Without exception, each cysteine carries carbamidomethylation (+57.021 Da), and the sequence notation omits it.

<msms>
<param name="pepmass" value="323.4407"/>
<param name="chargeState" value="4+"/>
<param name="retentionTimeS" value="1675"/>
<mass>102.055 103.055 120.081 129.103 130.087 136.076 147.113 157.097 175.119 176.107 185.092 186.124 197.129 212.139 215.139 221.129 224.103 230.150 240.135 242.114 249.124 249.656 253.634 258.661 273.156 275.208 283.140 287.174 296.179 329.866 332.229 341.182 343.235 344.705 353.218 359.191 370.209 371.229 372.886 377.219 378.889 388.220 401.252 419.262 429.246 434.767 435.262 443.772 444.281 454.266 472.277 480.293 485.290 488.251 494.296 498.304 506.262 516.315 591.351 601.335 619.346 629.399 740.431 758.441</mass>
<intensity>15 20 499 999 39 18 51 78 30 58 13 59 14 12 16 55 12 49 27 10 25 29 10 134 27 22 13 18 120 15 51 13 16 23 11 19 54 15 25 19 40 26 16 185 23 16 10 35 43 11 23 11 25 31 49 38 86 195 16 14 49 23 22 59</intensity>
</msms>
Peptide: GVFTKELPSGKK (99%)
Formula: C59H99N15O17
Calculated mass: 1289.7343 Da
Mass error: -0.5 ppm
Matched intensity: 84%
Protein: Peroxiredoxin-6 (PRDX6, P30041)
Location: 205-216
Species: Homo sapiens
Precursor neutral mass: 1289.734 Da
Peak annotations: 102.055 imm. E | 120.081 imm. F | 129.103 a2+ | 130.087 y1-NH3+ | 147.113 y1+ | 157.097 b2+ | 185.092 int. PS | 186.124 int. GK | 212.139 int. TK-H2O | 221.129 int. FT-CO | 224.103 int. PSG-H2O | 230.150 int. TK | 242.114 int. PSG | 249.124 int. FT | 249.656 y5-H2O++ | 258.661 y5++ | 273.156 int. SGK | 275.208 y2+ | 329.866 y9+++ | 332.229 y3+ | 341.182 int. TKE-H2O | 353.218 int. KEL-H2O | 359.191 int. TKE | 370.209 int. PSGK | 371.229 int. KEL | 377.219 int. FTK | 378.889 y10+++ | 388.220 b7++ | 401.252 y4-H2O+ | 419.262 y4+ | 434.767 y8-H2O++ | 435.262 y8-NH3++ | 443.772 y8++ | 472.277 int. TKEL | 485.290 y9-H2O++ | 494.296 y9++ | 498.304 y5-H2O+ | 506.262 int. FTKE | 516.315 y5+ | 629.399 y6+ | 740.431 y7-H2O+ | 758.441 y7+

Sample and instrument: The origin of the sample is Homo sapiens. The sample: strain: K562; material: cytoplasmic fraction; extract: total protein; method: nanoLC-MS/MS Q Exactive Plus, data-dependent. Digested with trypsin. MS2 fragmentation method: HCD.